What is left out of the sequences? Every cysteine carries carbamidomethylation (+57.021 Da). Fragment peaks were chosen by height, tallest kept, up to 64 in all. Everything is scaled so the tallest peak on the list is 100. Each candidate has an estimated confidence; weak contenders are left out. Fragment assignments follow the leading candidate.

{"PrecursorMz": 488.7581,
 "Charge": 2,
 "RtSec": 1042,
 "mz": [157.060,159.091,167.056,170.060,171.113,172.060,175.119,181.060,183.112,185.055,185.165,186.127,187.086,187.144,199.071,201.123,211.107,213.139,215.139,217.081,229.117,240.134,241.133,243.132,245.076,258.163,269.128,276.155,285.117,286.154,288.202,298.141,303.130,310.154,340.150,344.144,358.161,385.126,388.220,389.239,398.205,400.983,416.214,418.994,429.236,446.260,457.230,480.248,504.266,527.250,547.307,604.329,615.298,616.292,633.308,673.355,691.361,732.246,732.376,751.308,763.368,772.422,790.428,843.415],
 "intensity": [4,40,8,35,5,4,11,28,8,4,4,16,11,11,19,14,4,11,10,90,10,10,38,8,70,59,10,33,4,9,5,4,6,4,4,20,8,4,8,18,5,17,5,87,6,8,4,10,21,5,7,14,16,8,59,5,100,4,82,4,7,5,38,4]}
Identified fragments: 276.155 [y2], 389.239 [y3], 446.260 [y4], 547.307 [y5], 604.329 [y6], 691.361 [y7], 790.428 [y8], 286.154 [b2], 429.236 [y4-NH3], 673.355 [y7-H2O], 772.422 [y8-H2O], 258.163 [a2], 480.248 [precursor-NH3++], 303.130 [int. SGTG], 159.091 [imm W]
What it could be:
  WVSGTGIEK - firm
Mods: none
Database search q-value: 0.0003
Observed mass: 975.502 Da
Probable second peptide in the scan: DEVEDLEK (2+), giving 245.076 [b2], 344.144 [b3], 504.266 [y4], 633.308 [y5], 732.376 [y6]

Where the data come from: Species of origin: Nicotiana benthamiana. The sample: material: leaf; treatment: biotin labelling; time: 2 h; extract: streptavidin enrichment of biotinylated proteins. The enzyme used for digestion was trypsin. Mass spectrometer: Q Exactive. Fragmentation method: HCD.